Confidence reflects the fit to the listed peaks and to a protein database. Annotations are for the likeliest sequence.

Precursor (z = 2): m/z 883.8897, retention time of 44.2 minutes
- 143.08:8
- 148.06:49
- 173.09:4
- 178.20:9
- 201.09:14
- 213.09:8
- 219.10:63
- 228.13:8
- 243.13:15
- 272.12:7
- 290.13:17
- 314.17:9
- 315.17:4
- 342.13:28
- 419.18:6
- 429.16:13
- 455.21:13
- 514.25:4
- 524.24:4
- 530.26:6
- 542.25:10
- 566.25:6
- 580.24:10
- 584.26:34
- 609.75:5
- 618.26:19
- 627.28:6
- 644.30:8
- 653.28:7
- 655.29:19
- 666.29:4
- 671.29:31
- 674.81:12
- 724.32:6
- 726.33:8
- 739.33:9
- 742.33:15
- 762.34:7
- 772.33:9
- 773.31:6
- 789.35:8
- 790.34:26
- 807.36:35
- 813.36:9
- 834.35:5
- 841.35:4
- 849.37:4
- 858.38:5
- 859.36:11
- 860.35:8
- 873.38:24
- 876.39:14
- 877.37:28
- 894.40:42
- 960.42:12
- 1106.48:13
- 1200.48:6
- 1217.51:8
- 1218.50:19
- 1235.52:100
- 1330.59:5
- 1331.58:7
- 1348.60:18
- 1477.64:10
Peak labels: {"y1 +E": 148.06, "y2 +A": 219.10, "y3 +A": 290.13, "y4 +E": 419.18, "y8": 873.38, "y9 +S": 960.42, "b3 +AGV": 228.13, "b4 +S": 315.17, "b6 +TN": 530.26, "b7 +N": 644.30, "b8 +Y": 807.36, "b9 +S": 894.40, "b11 +PD": 1106.48, "b12 +E": 1235.52, "b13 +L": 1348.60, "b14 +E": 1477.64, "y2-H2O": 201.09, "y3-H2O": 272.12, "y5-H2O": 514.25, "b7-NH3": 627.28, "b8-H2O": 789.35, "b8-NH3": 790.34, "b9-H2O": 876.39, "b9-NH3": 877.37, "b12-H2O": 1217.51, "b12-NH3": 1218.50, "b13-H2O": 1330.59, "b13-NH3": 1331.58, "internal-AA": 143.08, "internal-PD": 213.09, "internal-EL": 243.13, "internal-LEA": 314.17, "internal-PDE": 342.13, "internal-SPDE": 429.16, "internal-PDEL": 455.21, "internal-PDELE": 584.26, "internal-PDELEA": 655.29}
Peptide: AGVSTNNYSPDELEAAE (near certain, 99%)
PTMs: none; Formula: C73H111N19O32; Calculated monoisotopic mass: 1765.7643 Da; Matched intensity: 75%; Bond coverage: 12 of 16; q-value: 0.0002; Order not fixed by the main ion series: A1-V3, T5-N6, P10-D11

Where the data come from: The sample originates from Physcomitrium patens. Peptidomic mass spectrometry of the moss Physcomitrella patens was used to validate translation of small open reading frames predicted in long non-coding RNAs. The sample: material: gametophore; extract: endogenous peptides. No protease was used to prepare these peptides. Acquisition details: instrument Q Exactive HF, fragmentation HCD.